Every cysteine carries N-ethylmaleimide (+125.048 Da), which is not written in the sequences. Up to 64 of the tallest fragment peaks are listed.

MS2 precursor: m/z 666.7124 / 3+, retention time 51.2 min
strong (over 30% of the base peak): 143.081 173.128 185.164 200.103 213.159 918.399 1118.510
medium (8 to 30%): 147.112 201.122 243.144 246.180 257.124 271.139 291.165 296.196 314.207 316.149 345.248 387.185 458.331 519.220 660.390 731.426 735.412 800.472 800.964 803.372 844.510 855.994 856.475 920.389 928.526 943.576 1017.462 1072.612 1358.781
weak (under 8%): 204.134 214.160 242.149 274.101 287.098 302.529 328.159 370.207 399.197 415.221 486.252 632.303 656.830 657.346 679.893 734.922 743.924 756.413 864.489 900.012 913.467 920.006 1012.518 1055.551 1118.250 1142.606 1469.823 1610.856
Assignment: AAGAQIQGTKEVLASDLVVK
Certainty: 0.99
Formula: C87H152N24O29
Intensity explained: 48%
Bond coverage: 15 of 19
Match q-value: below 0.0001
Source protein: proton-translocating NAD(P)(+) transhydrogenase (Nnt, A0A8I6A0P0)
Residues: 163-182
Species: Rattus norvegicus
Precursor neutral mass: 1997.115 Da
Residues whose order the peaks leave open: G8-K10, S15-D16
Fragment ions: 200.103 = b3, 173.128 = y3^2, 143.081 = b2, 731.426 = y7, 844.510 = y8, 928.526 = y18^2, 246.180 = y2, 257.124 = internal GAQ, 660.390 = y6, 147.112 = y1, 800.472 = y15^2, 735.412 = y14-NH3^2, 458.331 = y4, 271.139 = b4, 243.144 = a4, 1358.781 = y13, 345.248 = y3, 943.576 = y9, 316.149 = internal SDL, 387.185 = internal LASD, 1072.612 = y10, 1055.551 = b11, 743.924 = y14^2, 370.207 = internal QIQ, 864.489 = y16^2, 399.197 = b5, 734.922 = y14-H2O^2, 679.893 = y13^2, 328.159 = internal AGAQ, 920.006 = y18-NH3^2, 900.012 = y17^2, 242.149 = internal QI, 1469.823 = y14-NH3, 274.101 = internal ASD
Another precursor seems to contribute: VITVDGNICSGK, 2+, precursor 665.84. Ions: 204.134 = y2, 213.159 = b2, 291.165 = y3, 314.207 = b3, 519.220 = y4, 632.303 = y5, 803.372 = y7, 918.399 = y8, 1017.462 = y9, 1118.510 = y10

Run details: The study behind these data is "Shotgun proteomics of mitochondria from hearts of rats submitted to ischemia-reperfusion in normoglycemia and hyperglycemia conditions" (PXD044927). The specimen is from Rattus norvegicus. Recorded for this sample: material: cardiac mitochondria; treatment: ex vivo ischemia-reperfusion; medium: hyperglycemic Krebs-Henseleit buffer. Enzyme: trypsin. Spectra were acquired on Q Exactive HF.